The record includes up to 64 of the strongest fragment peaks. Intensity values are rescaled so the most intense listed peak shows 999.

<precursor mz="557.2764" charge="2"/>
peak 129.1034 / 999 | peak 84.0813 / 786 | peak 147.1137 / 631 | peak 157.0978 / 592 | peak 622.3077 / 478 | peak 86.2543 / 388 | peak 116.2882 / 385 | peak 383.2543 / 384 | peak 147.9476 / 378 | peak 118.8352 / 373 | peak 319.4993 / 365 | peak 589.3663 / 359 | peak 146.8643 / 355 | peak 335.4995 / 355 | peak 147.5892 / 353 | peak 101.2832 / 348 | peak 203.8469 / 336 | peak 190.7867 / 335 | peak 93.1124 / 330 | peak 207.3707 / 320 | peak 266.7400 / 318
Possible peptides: unknown
Neutral mass: 1112.538 Da

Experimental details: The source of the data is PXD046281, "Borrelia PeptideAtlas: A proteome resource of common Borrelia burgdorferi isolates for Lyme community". Sample: Borreliella burgdorferi. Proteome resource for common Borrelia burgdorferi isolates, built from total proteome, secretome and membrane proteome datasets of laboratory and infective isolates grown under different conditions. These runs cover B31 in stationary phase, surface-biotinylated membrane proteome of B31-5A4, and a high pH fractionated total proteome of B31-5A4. Sample details: run type: fraction series; strain: B31-5A4; extract: total proteome, high pH reversed-phase fractionation; fraction: fraction 2.